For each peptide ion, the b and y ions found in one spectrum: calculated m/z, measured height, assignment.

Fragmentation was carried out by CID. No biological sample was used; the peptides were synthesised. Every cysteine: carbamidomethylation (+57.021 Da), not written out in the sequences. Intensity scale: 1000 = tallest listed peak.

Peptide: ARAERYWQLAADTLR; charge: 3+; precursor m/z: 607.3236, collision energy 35
peak 716.3600 / 1000 b_12²⁺
peak 389.2507 / 260 y_3
peak 796.9126 / 180 y_13²⁺
peak 766.8839 / 130 b_13²⁺
peak 823.4259 / 130 b_14²⁺
peak 646.3519 / 120 y_6
peak 759.4359 / 110 y_7
peak 575.3148 / 70 y_5
peak 696.8727 / 50 y_11²⁺
peak 531.2674 / 40 b_8²⁺
peak 428.2252 / 30 b_4
peak 504.2776 / 30 y_4
peak 587.8094 / 30 b_9²⁺
peak 623.3280 / 30 b_10²⁺
peak 761.3940 / 30 y_12²⁺
peak 175.1190 / 20 y_1
peak 292.6668 / 20 b_5²⁺
peak 467.2381 / 20 b_7²⁺
peak 658.8466 / 20 b_11²⁺
peak 887.4945 / 20 y_8
peak 228.1455 / 10 b_2

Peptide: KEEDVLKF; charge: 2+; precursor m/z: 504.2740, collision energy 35
peak 714.3668 / 1000 b_6
peak 879.4458 / 280 y_7
peak 842.4618 / 220 b_7
peak 294.1812 / 200 y_2
peak 750.4033 / 120 y_6
peak 166.0863 / 110 y_1
peak 407.2653 / 110 y_3
peak 601.2828 / 110 b_5
peak 258.1448 / 50 b_2
peak 621.3607 / 30 y_5
peak 387.1874 / 20 b_3
peak 440.2266 / 20 y_7²⁺

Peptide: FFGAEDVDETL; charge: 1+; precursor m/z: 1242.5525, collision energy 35
peak 1111.4579 / 1000 b_10
peak 1010.4102 / 690 b_9
peak 766.3406 / 480 b_7
peak 881.3676 / 430 b_8
peak 948.4156 / 170 y_9
peak 667.2722 / 150 b_6
peak 552.2453 / 90 b_5
peak 820.3571 / 60 y_7
peak 691.3145 / 50 y_6
peak 1095.4840 / 40 y_10
peak 891.3942 / 30 y_8
peak 576.2875 / 20 y_5
peak 477.2191 / 10 y_4

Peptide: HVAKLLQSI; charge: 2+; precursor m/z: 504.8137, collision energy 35
peak 772.4927 / 1000 y_7
peak 237.1346 / 440 b_2
peak 439.2664 / 250 b_8²⁺
peak 871.5612 / 200 y_8
peak 386.7500 / 140 y_7²⁺
peak 662.4348 / 120 b_6
peak 395.7503 / 110 b_7²⁺
peak 790.4934 / 110 b_7
peak 219.1339 / 90 y_2
peak 701.4556 / 60 y_6
peak 347.1925 / 50 y_3
peak 460.2766 / 50 y_4
peak 308.1717 / 30 b_3
peak 436.2667 / 30 b_4
peak 549.3508 / 30 b_5
peak 573.3607 / 30 y_5
peak 877.5254 / 30 b_8
peak 275.1790 / 20 b_5²⁺
peak 331.7210 / 20 b_6²⁺

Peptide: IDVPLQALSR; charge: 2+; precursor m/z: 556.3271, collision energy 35
peak 784.4676 / 1000 y_7
peak 442.2716 / 410 y_8²⁺
peak 392.7374 / 230 y_7²⁺
peak 328.1867 / 160 b_3
peak 883.5359 / 90 y_8
peak 229.1183 / 80 b_2
peak 446.2722 / 70 y_4
peak 538.3235 / 70 b_5
peak 574.3307 / 70 y_5
peak 262.1510 / 50 y_2
peak 687.4148 / 50 y_6
peak 375.2350 / 40 y_3
peak 850.5033 / 40 b_8
peak 666.3821 / 30 b_6
peak 425.2395 / 20 b_4
peak 737.4192 / 20 b_7
peak 175.1190 / 10 y_1
peak 499.7851 / 10 y_9²⁺
peak 937.5353 / 10 b_9
peak 998.5629 / 10 y_9

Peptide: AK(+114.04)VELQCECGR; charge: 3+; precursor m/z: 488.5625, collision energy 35
peak 392.1711 / 1000 y_3
peak 681.2443 / 950 y_5
peak 575.7526 / 480 y_9²⁺
peak 341.1258 / 430 y_5²⁺
peak 521.2137 / 420 y_4
peak 472.2369 / 290 b_7²⁺
peak 655.3774 / 270 b_5
peak 314.1823 / 260 b_2
peak 405.1551 / 220 y_6²⁺
peak 536.7582 / 180 b_8²⁺
peak 328.1923 / 170 b_5²⁺
peak 542.2933 / 160 b_4
peak 783.4359 / 160 b_6
peak 413.2507 / 150 b_3
peak 461.6971 / 110 y_7²⁺
peak 526.2184 / 90 y_8²⁺
peak 232.1404 / 70 y_2
peak 271.6503 / 60 b_4²⁺
peak 616.7736 / 60 b_9²⁺
peak 261.1105 / 30 y_4²⁺
peak 645.2843 / 20 b_10²⁺
peak 809.3029 / 20 y_6
peak 943.4666 / 20 b_7
peak 175.1190 / 10 y_1
peak 196.5892 / 10 y_3²⁺
peak 696.8215 / 10 y_10²⁺